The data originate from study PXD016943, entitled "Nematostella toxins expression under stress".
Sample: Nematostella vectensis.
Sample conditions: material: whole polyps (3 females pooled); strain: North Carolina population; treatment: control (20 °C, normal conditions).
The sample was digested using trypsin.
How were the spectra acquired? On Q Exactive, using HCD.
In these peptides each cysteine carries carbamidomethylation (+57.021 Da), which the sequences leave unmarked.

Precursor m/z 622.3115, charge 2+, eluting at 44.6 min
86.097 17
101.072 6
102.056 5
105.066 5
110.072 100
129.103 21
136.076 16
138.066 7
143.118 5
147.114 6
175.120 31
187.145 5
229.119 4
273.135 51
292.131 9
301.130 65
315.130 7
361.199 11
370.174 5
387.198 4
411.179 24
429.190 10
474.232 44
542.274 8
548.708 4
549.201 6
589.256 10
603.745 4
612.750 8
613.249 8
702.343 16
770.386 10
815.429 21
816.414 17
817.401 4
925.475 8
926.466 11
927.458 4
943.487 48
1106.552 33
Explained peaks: y1 +R at 175.120; y3 +PD at 387.198; y4 +S at 474.232; y5 +D at 589.256; y6 +L at 702.343; y7 +I at 815.429; y8 +Q at 943.487; y9 +Y at 1106.552; b2 +HY at 301.130; b3 +Q at 429.190; b4 +I at 542.274; b6 +LD at 770.386; y3-NH3 at 370.174; y8-H2O at 925.475; y8-NH3 at 926.466; b3-H2O at 411.179; a2 at 273.135; LD internal at 229.119; YQ internal at 292.131; immonium L/I at 86.097; immonium Q at 101.072; immonium H at 110.072; immonium Y at 136.076
Peptide matches:
  HYQILDSPDR | 99%
PTMs: none
Monoisotopic mass: 1242.5993 Da
Share of listed intensity explained: 82%
Bonds covered: 8 of 9
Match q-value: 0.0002
Species: Nematostella vectensis
Observed mass: 1242.608 Da
Order not fixed by the main ion series: P8-D9